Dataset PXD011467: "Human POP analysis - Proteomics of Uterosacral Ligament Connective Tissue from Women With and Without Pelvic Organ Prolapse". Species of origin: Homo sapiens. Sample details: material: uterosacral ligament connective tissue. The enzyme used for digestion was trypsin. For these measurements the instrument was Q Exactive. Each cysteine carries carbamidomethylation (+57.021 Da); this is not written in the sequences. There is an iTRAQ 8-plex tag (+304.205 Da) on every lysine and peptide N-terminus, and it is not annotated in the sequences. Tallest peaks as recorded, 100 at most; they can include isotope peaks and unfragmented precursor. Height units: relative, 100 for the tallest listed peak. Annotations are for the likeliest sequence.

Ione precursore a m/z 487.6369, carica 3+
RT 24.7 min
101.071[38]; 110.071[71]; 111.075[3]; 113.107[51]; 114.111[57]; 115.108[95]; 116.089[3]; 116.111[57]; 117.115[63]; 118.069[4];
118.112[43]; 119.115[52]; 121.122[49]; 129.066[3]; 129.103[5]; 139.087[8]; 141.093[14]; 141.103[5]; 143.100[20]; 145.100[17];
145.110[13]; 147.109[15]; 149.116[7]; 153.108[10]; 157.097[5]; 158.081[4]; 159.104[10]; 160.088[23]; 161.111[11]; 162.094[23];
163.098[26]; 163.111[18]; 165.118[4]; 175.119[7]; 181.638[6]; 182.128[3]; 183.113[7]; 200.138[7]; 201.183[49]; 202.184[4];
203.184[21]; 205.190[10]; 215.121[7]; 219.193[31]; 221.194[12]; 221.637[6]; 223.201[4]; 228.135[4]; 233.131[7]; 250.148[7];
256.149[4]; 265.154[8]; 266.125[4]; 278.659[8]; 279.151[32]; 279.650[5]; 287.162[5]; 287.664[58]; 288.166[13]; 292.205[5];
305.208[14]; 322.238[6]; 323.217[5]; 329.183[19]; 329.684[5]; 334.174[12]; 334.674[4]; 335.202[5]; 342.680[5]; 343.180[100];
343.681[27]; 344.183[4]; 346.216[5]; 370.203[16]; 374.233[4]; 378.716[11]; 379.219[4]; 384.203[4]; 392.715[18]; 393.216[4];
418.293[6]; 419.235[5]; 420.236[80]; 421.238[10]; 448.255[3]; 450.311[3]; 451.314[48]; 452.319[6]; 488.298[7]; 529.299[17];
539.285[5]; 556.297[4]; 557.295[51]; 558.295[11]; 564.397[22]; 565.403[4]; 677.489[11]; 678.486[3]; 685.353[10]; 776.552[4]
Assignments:
| m/z | ion |
|---|---|
| 451.314 | y1 +K |
| 564.397 | y2 +I |
| 677.489 | y3 +L |
| 776.552 | y4 +V |
| 420.236 | b1 +D |
| 557.295 | b2 +H |
| 279.151 | b2²⁺ |
| 685.353 | b3 +Q |
| 343.180 | b3²⁺ |
| 392.715 | b4²⁺ +V |
| 539.285 | b2-H2O |
| 334.174 | b3-H2O²⁺ |
| 384.203 | b4-NH3²⁺ |
| 529.299 | a2 |
| 266.125 | internal HQ |
| 101.071 | Q immonium |
| 110.071 | H immonium |
| 305.208 | intact tag |
| 113.107 | reporter |
| 114.111 | reporter |
| 115.108 | reporter |
| 116.111 | reporter |
| 117.115 | reporter |
| 118.112 | reporter |
| 119.115 | reporter |
| 121.122 | reporter |
| 111.075 | H immonium iso1 |
| 279.650 | b2²⁺ iso1 |
| 334.674 | b3-H2O²⁺ iso1 |
| 343.681 | b3²⁺ iso1 |
| 344.183 | b3²⁺ iso2 |
| 393.216 | b4²⁺ iso1 |
| 421.238 | b1 iso1 |
| 452.319 | y1 iso1 |
| 558.295 | b2 iso1 |
| 565.403 | y2 iso1 |
| 678.486 | y3 iso1 |
Rank 1: DHQVLIK
Probability: 99%
Not ruled out: n/a
Modifications: only the fixed ones | Chemical formula: C52[13C]14H113N17[15N]2O17 | Share of listed intensity explained: 62% | Backbone bonds with an ion: 6 of 6 | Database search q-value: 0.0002 | Protein match: Quinone oxidoreductase (CRYZ, Q08257) | Position in protein: 35-41 | Measured neutral mass: 1459.889 Da | Stretches of unproven order: none